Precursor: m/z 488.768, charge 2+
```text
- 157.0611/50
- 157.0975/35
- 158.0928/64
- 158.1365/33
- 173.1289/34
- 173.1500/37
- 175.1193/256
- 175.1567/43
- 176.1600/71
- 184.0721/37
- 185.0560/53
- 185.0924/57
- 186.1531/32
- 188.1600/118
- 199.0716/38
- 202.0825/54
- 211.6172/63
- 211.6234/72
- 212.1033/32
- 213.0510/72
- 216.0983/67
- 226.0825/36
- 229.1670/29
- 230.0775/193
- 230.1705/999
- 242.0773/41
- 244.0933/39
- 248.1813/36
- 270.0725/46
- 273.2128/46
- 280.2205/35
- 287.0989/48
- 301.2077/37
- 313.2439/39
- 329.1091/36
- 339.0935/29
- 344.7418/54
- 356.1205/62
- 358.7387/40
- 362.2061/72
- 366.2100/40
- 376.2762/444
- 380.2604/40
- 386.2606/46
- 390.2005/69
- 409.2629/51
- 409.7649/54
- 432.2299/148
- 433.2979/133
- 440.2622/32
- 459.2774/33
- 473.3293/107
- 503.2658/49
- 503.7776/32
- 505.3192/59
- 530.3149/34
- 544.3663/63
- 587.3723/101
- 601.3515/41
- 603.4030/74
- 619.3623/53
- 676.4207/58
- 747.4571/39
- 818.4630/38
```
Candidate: NDGSIGGK[TMT6plex] [98%]
Modifications: a TMT 6/10/11-plex tag on K8; Formula: C37[13C]4H70N11[15N]O15; Monoisotopic mass: 975.5188 Da; Share of listed intensity explained: 43%; Protein: Kinesin family member 13B (Kif13b, A0A286YCV9); Taxon: Mus musculus; Precursor neutral mass: 975.521 Da; Order not shown by the fragments: N1-D2, I5-G6
Ion assignments:
| m/z | ion |
|---|---|
| 230.1705 | tag ion |
| 376.2762 | y1 |
| 230.0775 | b2 |
| 433.2979 | y2 |
| 603.4030 | y4 |
| 213.0510 | b2-NH3 |
| 356.1205 | b4-H2O |
| 202.0825 | a2 |
| 287.0989 | b3 |
| 270.0725 | b3-NH3 |
| 747.4571 | y6 |

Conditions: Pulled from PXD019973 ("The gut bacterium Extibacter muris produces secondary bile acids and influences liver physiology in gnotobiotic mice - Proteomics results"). The sample was taken from Mus musculus. Conditions of this sample: material: liver. The proteins were cleaved with trypsin. Instrument: Q Exactive HF.